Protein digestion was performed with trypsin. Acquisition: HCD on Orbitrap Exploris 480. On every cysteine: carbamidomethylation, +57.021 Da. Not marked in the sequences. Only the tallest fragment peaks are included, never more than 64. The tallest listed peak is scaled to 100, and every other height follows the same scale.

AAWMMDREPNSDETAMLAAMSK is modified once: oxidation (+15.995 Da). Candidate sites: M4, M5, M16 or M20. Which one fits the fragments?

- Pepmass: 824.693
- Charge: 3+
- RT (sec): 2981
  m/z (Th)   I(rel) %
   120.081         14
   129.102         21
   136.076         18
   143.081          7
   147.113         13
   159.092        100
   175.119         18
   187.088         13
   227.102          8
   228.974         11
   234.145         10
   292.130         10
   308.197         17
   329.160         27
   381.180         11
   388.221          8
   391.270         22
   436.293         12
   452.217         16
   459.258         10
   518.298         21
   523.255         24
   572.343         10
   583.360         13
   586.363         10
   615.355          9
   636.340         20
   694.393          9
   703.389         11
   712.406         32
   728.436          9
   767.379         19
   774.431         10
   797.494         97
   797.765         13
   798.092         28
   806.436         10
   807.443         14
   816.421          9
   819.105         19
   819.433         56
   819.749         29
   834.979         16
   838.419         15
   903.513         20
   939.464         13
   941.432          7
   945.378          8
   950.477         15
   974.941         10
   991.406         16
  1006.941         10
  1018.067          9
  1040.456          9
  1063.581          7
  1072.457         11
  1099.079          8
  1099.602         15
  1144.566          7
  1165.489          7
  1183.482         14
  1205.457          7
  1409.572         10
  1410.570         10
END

Supporting ion data: y(4) at 452.217, y(5) at 523.255 and y(6) at 636.340. Fit: M20, not M16. For y(5) at 523.255, y(6) at 636.340 and y(7) at 767.379, M20 gives a match and placement on M5 gives none. M20, not M4, is consistent with y(5) at 523.255, y(6) at 636.340 and y(7) at 767.379. AAWMMDREPNSDETAMLAAM(ox)SK, modified at M20.

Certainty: very high, 99%
Peak labels:
| m/z | ion |
|---|---|
| 147.113 | y(1) |
| 234.145 | y(2) |
| 381.180 | y(3) |
| 452.217 | y(4) |
| 523.255 | y(5) |
| 636.340 | y(6) |
| 767.379 | y(7) |
| 838.419 | y(8) |
| 939.464 | y(9) |
| 1006.941 | y(18)^2+ |
| 1072.457 | y(19)^2+ |
| 1165.489 | y(20)^2+ |
| 143.081 | b(2) |
| 329.160 | b(3) |
| 991.406 | b(8) |
| 129.102 | y(1)-H2O |
| 388.221 | y(4)-CH4SO |
| 459.258 | y(5)-CH4SO |
| 572.343 | y(6)-CH4SO |
| 974.941 | y(18)-CH4SO^2+ |
| 1040.456 | y(19)-CH4SO^2+ |
| 159.092 | immonium W |